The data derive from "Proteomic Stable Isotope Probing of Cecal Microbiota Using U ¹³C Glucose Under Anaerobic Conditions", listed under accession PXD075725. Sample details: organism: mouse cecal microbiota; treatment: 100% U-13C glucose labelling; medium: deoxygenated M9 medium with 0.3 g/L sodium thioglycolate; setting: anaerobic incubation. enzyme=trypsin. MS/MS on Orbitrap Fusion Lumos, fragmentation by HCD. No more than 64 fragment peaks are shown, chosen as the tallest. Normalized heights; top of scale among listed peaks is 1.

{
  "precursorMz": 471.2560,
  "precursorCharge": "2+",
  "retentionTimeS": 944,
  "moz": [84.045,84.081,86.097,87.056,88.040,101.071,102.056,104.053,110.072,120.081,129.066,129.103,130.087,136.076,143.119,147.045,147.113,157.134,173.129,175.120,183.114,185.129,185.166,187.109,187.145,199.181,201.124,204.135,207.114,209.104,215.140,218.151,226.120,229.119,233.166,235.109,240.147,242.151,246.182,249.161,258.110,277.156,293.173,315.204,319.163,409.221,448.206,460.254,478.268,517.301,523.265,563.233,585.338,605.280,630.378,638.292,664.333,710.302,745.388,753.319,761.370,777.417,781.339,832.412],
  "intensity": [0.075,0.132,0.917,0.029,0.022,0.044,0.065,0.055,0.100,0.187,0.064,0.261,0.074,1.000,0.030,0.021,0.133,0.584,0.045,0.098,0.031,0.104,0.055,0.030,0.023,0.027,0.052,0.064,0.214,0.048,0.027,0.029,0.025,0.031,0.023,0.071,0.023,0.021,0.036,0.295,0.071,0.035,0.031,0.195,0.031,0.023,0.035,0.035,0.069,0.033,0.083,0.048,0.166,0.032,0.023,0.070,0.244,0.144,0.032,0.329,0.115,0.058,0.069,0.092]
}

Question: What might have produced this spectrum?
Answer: AGEVPEAIR [95%]

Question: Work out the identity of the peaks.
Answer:
ion	m/z
immonium E-H2O	84.05
immonium L/I	86.10
a2	101.07
immonium E	102.06
b2	129.07
y1	175.12
b3	258.11
y5 2+	293.17
y5	585.34

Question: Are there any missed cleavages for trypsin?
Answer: No missed cleavages.

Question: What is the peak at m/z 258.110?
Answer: What appears at m/z 258.110 is b3, namely the first 3 residues (AGE), charge 1+.